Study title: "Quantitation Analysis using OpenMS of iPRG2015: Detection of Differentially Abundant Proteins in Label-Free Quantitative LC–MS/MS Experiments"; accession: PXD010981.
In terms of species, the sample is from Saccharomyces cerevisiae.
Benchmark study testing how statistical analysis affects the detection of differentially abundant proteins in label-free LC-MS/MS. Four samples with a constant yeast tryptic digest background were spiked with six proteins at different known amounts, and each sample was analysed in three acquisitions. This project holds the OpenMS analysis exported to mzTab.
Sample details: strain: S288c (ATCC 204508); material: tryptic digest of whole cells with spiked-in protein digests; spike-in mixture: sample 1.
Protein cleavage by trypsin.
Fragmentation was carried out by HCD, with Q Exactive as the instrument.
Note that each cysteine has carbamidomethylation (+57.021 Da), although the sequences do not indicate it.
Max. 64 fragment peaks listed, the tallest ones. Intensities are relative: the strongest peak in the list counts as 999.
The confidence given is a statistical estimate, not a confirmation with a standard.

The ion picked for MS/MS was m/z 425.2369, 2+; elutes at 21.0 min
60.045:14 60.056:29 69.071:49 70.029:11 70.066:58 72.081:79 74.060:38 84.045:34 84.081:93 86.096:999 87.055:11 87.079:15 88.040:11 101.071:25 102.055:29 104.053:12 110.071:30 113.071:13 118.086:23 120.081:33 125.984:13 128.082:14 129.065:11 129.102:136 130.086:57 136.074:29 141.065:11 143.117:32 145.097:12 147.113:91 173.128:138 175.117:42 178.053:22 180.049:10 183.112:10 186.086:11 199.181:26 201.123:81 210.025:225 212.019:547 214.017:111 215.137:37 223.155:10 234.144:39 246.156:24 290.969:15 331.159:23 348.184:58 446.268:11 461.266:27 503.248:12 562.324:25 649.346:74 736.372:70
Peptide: ISSTLNSK
Posterior probability: 0.99
Competing matches: none found
Calculated monoisotopic mass: 848.4603 Da | Precursor mass error: -1.3 ppm | Precursor neutral mass: 848.459 Da | Residues the ladder does not order: none
Interpreted peaks:
60.045 14 imm S
60.056 29 ?
69.071 49 ?
70.029 11 ?
70.066 58 ?
72.081 79 ?
74.060 38 imm T
84.045 34 ?
84.081 93 imm K-NH3
86.096 999 imm L/I
87.055 11 imm N
87.079 15 ?
88.040 11 ?
101.071 25 ?
102.055 29 ?
104.053 12 ?
110.071 30 ?
113.071 13 ?
118.086 23 ?
120.081 33 ?
125.984 13 ?
128.082 14 ?
129.065 11 ?
129.102 136 y1-H2O
130.086 57 y1-NH3
136.074 29 ?
141.065 11 ?
143.117 32 ?
145.097 12 ?
147.113 91 y1
173.128 138 a2
175.117 42 ?
178.053 22 ?
180.049 10 ?
183.112 10 b2-H2O
186.086 11 ?
199.181 26 ?
201.123 81 b2
210.025 225 ?
212.019 547 ?
214.017 111 ?
215.137 37 internal-TL
223.155 10 ?
234.144 39 y2
246.156 24 ?
290.969 15 ?
331.159 23 y3-NH3
348.184 58 y3
446.268 11 ?
461.266 27 y4
503.248 12 ?
562.324 25 y5
649.346 74 y6
736.372 70 y7